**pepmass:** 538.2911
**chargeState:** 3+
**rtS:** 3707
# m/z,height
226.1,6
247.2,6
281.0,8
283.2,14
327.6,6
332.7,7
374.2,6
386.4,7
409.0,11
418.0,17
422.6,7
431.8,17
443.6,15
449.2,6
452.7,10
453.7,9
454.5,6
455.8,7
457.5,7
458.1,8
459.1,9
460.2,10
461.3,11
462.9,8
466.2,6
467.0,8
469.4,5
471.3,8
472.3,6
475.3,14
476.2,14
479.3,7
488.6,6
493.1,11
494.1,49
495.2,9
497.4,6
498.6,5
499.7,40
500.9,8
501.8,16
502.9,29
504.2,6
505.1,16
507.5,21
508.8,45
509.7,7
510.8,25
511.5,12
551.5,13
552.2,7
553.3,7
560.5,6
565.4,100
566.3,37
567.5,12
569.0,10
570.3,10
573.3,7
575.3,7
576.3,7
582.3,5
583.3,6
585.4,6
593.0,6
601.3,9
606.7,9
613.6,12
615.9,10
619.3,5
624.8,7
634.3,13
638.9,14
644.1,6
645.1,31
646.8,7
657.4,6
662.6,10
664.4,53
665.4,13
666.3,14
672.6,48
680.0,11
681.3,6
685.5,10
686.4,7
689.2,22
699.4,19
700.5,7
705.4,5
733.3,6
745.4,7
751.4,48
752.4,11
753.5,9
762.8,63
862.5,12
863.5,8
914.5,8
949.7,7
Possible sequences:
1) DKKVVEYSVAKEFA [99%]
Modified residues: none | Molecular formula: C74H117N17O23 | Monoisotopic mass: 1611.8508 Da | Backbone bonds with an ion: 9 of 13 | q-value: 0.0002 | Source protein: GTP-binding protein ypt1 (ypt1, P11620) | Protein's organism: Schizosaccharomyces pombe | Order taken from the database: D1-K2, K3-V4, A10-E12
Peak labels:
- 565.4: y5
- 283.2: y5^2
- 664.4: y6
- 751.4: y7
- 914.5: y8
- 685.5: y12^2
- 471.3: b4
- 570.3: b5
- 699.4: b6
- 862.5: b7
- 431.8: b7^2
- 475.3: b8^2
- 689.2: b12^2
- 762.8: b13^2
- 508.8: b13^3
- 226.1: b2-18
- 681.3: b6-18
- 680.0: b12-18^2
- 494.1: y4 or y13-18^3
- 566.3: y5 M+1
- 665.4: y6 M+1
- 700.5: b6 M+1
- 752.4: y7 M+1
- 863.5: b7 M+1

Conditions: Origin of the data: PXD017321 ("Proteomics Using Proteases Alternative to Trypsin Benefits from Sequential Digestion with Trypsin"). Taxon: Schizosaccharomyces pombe OY26. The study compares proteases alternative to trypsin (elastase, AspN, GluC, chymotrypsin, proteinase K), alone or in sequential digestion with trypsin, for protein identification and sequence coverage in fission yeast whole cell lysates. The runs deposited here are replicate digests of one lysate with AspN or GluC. Recorded for this sample: strain: oy26; material: whole cell lysate; extract: in-gel digest with AspN. Digestion was done with Asp-N. The fragmentation method was CID, and the measurements were made on LTQ Orbitrap Elite. MS2 resolution: low (0.5 m/z tolerance).